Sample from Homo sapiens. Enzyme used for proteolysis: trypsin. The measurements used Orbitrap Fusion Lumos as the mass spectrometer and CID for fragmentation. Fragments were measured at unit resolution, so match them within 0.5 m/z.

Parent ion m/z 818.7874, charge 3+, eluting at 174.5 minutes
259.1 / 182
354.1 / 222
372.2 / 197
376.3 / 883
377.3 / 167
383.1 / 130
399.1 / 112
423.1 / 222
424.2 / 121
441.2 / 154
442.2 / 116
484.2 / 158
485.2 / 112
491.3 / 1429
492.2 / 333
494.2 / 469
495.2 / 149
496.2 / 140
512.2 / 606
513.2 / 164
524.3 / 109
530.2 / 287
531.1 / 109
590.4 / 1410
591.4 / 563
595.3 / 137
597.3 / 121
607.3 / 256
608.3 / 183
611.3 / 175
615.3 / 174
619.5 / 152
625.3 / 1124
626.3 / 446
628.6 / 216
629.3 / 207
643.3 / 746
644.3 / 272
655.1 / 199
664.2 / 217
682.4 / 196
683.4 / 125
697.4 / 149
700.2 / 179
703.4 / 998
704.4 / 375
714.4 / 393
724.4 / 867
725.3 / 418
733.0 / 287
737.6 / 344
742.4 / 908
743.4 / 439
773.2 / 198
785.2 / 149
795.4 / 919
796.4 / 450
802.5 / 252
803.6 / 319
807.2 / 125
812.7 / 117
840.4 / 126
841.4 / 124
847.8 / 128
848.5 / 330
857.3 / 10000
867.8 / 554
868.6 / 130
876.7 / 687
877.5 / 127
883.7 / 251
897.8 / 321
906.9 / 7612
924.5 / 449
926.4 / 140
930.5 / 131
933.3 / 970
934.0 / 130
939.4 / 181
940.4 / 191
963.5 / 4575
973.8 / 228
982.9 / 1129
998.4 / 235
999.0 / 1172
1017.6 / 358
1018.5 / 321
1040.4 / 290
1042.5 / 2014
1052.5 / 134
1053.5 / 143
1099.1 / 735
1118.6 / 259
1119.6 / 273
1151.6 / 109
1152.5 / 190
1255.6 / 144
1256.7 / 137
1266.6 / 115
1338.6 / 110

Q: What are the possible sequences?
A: EELSALVAPAFAHTSQVLVDK(+229.16)
Probability: 99%

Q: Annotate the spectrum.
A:
y14++ 857.3
y15++ 906.9
y16++ or b10-H2O 963.5
y18++ 1042.5
y2 491.3
y3 590.4
y17++ 999.0
b19++ 982.9
b6-H2O 625.3
y4 703.4
b18++ 933.3
b8-H2O 795.4
b7 742.4
y1 376.3
b7-H2O 724.4
b6 643.3
b5-H2O 512.2
b8-H2O iso1 796.4
b6-H2O iso1 626.3
b7 iso1 743.4
b7-H2O iso1 725.3
a7 714.4
y4 iso1 704.4
y7 1017.6
y11++ 737.6
y2 iso1 492.2
b5 530.2
b6 iso1 644.3
y8 1118.6
y5 802.5
b3-H2O 354.1
y1 iso1 377.3
b5-H2O iso1 513.2
b5 iso1 531.1

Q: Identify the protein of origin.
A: Multifunctional protein CAD (CAD, P27708), residues 572 to 592.